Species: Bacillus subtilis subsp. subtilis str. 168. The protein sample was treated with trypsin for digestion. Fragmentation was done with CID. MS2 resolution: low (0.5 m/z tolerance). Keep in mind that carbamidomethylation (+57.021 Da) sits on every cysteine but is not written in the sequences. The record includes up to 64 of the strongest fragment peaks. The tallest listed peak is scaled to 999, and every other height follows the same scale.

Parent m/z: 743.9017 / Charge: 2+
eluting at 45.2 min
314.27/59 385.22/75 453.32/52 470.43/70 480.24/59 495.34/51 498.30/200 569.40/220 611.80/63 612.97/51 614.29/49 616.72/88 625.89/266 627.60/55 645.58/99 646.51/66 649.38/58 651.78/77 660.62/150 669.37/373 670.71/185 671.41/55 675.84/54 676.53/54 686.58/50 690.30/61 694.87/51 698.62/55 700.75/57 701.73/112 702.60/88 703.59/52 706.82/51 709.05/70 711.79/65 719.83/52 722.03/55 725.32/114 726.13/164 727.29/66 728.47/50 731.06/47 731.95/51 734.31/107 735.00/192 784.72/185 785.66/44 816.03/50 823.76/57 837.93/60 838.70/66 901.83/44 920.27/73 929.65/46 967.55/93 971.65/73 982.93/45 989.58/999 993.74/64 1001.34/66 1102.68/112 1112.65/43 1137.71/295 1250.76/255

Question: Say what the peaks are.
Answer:
- 385.22: b4+
- 470.43: a5+
- 480.24: b5-H2O+
- 495.34: y9++
- 498.30: b5+
- 569.40: b11++
- 625.89: b12++
- 649.38: y6+
- 669.37: b13++
- 735.00: prec-H2O++
- 967.55: b9+
- 989.58: y9+
- 1102.68: y10+
- 1137.71: b11+
- 1250.76: b12+

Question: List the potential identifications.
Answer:
* ALAELPSREGLLSM: 99%

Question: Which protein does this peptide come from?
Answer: Large ribosomal subunit protein uL10 (rplJ, P42923), residues 125 to 138.